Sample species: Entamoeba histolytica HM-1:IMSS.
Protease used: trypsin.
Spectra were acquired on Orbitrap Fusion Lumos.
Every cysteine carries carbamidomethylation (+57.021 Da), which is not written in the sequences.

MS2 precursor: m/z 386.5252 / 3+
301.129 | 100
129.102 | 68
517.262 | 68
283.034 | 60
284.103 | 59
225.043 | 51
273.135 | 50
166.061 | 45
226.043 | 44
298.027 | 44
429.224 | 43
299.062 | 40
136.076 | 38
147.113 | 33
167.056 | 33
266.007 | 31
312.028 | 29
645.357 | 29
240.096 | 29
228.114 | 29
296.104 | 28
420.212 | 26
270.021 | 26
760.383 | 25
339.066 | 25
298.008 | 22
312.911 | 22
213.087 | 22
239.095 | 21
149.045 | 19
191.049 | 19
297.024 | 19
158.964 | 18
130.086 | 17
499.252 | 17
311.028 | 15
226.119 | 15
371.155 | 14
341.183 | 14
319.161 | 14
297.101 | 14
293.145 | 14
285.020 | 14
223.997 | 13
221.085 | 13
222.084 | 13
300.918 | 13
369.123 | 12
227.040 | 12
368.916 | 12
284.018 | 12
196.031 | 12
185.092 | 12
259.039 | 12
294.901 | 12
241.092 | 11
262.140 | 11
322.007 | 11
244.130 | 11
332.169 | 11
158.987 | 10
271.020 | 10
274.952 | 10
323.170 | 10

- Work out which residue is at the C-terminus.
  Residue: lysine (K).

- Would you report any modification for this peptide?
  None.

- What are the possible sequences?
  YHPDKPTGDK - secure, 99%

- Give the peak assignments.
  y1-H2O at 129.10, y1-NH3 at 130.09, imm. Y at 136.08, y1 at 147.11, y2-H2O at 244.13, y2 at 262.14, a2 at 273.14, b2 at 301.13, y3 at 319.16, y9+++ at 332.17, internal PDK at 341.18, internal PTGD at 371.16, y4 at 420.21, y8++ at 429.22, y5-H2O at 499.25, y5 at 517.26, y6 at 645.36, y7 at 760.38